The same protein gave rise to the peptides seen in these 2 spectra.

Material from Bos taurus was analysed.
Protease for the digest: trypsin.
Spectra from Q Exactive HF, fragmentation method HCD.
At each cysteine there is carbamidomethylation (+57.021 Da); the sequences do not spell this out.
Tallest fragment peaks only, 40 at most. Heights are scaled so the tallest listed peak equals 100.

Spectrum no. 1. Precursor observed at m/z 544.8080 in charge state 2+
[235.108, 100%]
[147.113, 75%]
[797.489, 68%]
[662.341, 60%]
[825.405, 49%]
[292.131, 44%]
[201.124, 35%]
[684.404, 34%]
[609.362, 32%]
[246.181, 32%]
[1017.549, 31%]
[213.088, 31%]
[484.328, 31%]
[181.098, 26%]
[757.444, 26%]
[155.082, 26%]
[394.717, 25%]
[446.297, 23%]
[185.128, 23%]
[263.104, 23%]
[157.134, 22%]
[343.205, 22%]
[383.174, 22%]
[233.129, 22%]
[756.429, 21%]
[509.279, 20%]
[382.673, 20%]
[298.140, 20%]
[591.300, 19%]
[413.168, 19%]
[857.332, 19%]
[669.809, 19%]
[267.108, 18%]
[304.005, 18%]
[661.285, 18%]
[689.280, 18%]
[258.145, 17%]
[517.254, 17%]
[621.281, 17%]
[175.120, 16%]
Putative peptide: YQLAEPVIR
Chance of being right: 0.99
Matched peaks: 175.120 [y1] | 484.328 [y4] | 684.404 [y6] | 797.489 [y7] | 292.131 [b2]

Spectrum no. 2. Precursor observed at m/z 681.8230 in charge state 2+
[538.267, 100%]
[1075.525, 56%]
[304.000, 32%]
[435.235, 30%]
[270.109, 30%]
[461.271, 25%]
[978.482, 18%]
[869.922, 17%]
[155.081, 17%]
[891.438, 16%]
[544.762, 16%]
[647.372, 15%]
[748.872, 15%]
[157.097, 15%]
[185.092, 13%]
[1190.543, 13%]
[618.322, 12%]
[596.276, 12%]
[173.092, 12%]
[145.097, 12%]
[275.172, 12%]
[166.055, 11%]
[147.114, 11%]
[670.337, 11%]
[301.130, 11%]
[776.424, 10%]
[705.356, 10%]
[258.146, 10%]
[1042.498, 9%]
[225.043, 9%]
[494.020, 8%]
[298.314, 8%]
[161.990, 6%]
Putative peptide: ATDPSDESVSVQK
Chance of being right: 0.99
Matched peaks: 147.114 [y1] | 275.172 [y2] | 461.271 [y4] | 647.372 [y6] | 776.424 [y7] | 891.438 [y8] | 978.482 [y9] | 1075.525 [y10] | 538.267 [y10++] | 1190.543 [y11] | 173.092 [b2] | 258.146 [y2-NH3] | 155.081 [b2-H2O] | 270.109 [b3-H2O] | 145.097 [a2] | 157.097 [internal-PS-CO] | 185.092 [internal-PS]

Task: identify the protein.
Ankyrin 3 (ANK3, A0AAA9RXF1).